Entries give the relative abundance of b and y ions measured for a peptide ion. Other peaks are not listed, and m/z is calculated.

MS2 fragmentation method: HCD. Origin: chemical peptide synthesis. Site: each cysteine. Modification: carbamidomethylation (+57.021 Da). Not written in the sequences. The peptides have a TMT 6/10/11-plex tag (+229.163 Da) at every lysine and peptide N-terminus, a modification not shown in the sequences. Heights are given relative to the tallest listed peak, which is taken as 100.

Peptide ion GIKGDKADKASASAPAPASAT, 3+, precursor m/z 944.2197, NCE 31
120.066 4 y(1)
191.103 4 y(2)
278.135 4 y(3)
287.192 2 b(1)
349.172 2 y(4)
400.276 2 b(2)
446.225 83 y(5)
465.295 12 b(5)^2
517.262 4 y(6)
614.314 21 y(7)
643.924 4 b(6)^2
685.352 4 y(8)
736.956 50 b(8)^2
915.585 6 b(9)^2
929.582 23 b(5)
951.103 10 b(10)^2
994.619 8 b(11)^2
1030.138 15 b(12)^2
1073.654 29 b(13)^2
1109.172 69 b(14)^2
1157.699 12 b(15)^2
1193.217 100 b(16)^2
1277.262 10 b(18)^2
1358.748 2 y(13)
1472.904 4 b(8)

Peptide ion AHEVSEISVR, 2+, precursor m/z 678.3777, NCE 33
175.119 100 y(1)
274.187 10 y(2)
301.207 88 b(1)
361.219 9 y(3)
377.208 10 b(5)^2
438.266 38 b(2)
441.730 47 b(6)^2
474.303 71 y(4)
498.272 18 b(7)^2
528.278 34 y(9)^2
541.788 20 b(8)^2
567.309 49 b(3)
666.377 31 b(4)
690.378 30 y(6)
753.409 14 b(5)
789.446 49 y(7)
882.452 47 b(6)
918.489 38 y(8)
995.536 22 b(7)
1055.548 59 y(9)
1082.568 15 b(8)
1181.636 12 b(9)

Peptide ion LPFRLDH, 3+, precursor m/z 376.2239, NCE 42
156.077 57 y(1)
271.104 15 y(2)
343.254 100 b(1)
372.242 12 b(4)^2
392.709 5 y(6)^2
428.784 1 b(5)^2
440.307 5 b(2)
486.297 5 b(6)^2
540.289 2 y(4)
587.375 8 b(3)
687.357 4 y(5)
743.477 1 b(4)
784.410 5 y(6)

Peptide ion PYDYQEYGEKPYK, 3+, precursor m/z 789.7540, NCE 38
376.276 36 y(1)
490.286 15 b(2)
497.328 38 y(4)^2
539.339 9 y(2)
561.850 7 y(5)^2
590.361 15 y(6)^2
605.313 97 b(3)
636.392 100 y(3)
671.892 27 y(7)^2
736.414 7 y(8)^2
768.377 16 b(4)
800.443 8 y(9)^2
866.435 25 b(10)^2
881.974 39 y(10)^2
896.435 13 b(5)
939.488 12 y(11)^2
993.650 9 y(4)
996.493 6 b(12)^2
1021.020 6 y(12)^2
1025.478 16 b(6)
1179.714 7 y(6)
1188.541 7 b(7)
1374.605 10 b(9)
1471.820 3 y(8)

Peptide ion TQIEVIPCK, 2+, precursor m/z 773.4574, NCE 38
331.218 24 b(1)
376.276 26 y(1)
459.276 36 b(2)
536.306 8 y(2)
572.361 16 b(3)
633.359 100 y(3)
701.403 58 b(4)
746.443 15 y(4)
800.472 42 b(5)
845.512 4 y(5)
913.556 21 b(6)
974.554 4 y(6)
1087.638 2 y(7)

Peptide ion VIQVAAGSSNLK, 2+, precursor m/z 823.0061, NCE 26
329.239 100 b(1)
376.276 33 y(1)
442.323 67 b(2)
570.381 67 b(3)
669.450 67 b(4)
740.487 67 b(5)
811.524 67 b(6)
834.488 67 y(6)
905.525 67 y(7)
976.562 100 y(8)
1075.631 33 y(9)
1203.689 67 y(10)
1316.774 67 y(11)

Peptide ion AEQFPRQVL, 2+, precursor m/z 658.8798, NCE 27
231.170 9 y(2)
301.207 25 b(1)
430.250 51 b(2)
479.769 68 b(6)^2
543.798 45 b(7)^2
558.308 26 b(3)
593.333 100 b(8)^2
612.383 35 y(5)
705.377 89 b(4)
759.451 9 y(6)
887.510 37 y(7)
1016.552 20 y(8)

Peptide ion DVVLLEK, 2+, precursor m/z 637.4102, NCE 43
345.197 100 b(1)
376.276 33 y(1)
444.266 57 b(2)
505.318 17 y(2)
543.334 47 b(3)
618.402 14 y(3)
656.418 25 b(4)
731.486 11 y(4)
769.502 7 b(5)
830.555 5 y(5)
898.545 3 b(6)
929.623 3 y(6)

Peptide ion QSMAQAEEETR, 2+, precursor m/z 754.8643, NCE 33
175.119 41 y(1)
276.167 100 y(2)
358.229 55 b(1)
405.209 18 y(3)
445.261 32 b(2)
534.252 32 y(4)
576.301 32 b(3)
647.338 27 b(4)
734.332 18 y(6)
775.397 45 b(5)
846.434 27 b(6)
862.390 5 y(7)
933.427 18 y(8)
975.477 41 b(7)
1064.468 18 y(9)
1104.519 32 b(8)
1151.500 68 y(10)
1233.562 55 b(9)

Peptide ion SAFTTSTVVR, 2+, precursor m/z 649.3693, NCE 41
175.119 100 y(1)
274.187 12 y(2)
317.202 33 b(1)
373.256 6 y(3)
388.239 34 b(2)
474.303 6 y(4)
535.308 46 b(3)
561.336 10 y(5)
636.355 34 b(4)
662.383 9 y(6)
737.403 24 b(5)
763.431 11 y(7)
824.435 23 b(6)
910.499 10 y(8)
925.483 21 b(7)
981.536 13 y(9)
1024.551 6 b(8)

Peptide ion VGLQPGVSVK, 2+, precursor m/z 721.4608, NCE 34
329.239 32 b(1)
376.276 34 y(1)
386.260 22 b(2)
408.263 4 y(6)^2
475.344 11 y(2)
499.344 42 b(3)
562.376 25 y(3)
627.403 87 b(4)
661.445 4 y(4)
718.466 9 y(5)
724.456 1 b(5)
781.477 6 b(6)
815.519 100 y(6)
880.545 7 b(7)
943.577 8 y(7)
967.577 6 b(8)
1056.661 2 y(8)
1066.646 4 b(9)
1113.683 15 y(9)

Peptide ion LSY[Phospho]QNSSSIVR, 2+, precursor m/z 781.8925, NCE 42
175.119 100 y(1)
274.187 20 y(2)
343.254 47 b(1)
387.271 10 y(3)
430.286 33 b(2)
474.303 14 y(4)
561.336 13 y(5)
648.367 14 y(6)
673.316 16 b(3)
762.410 9 y(7)
801.375 15 b(4)
890.469 8 y(8)
915.417 11 b(5)
1002.450 3 b(6)
1089.482 2 b(7)
1133.499 2 y(9)
1176.514 2 b(8)
1220.531 9 y(10)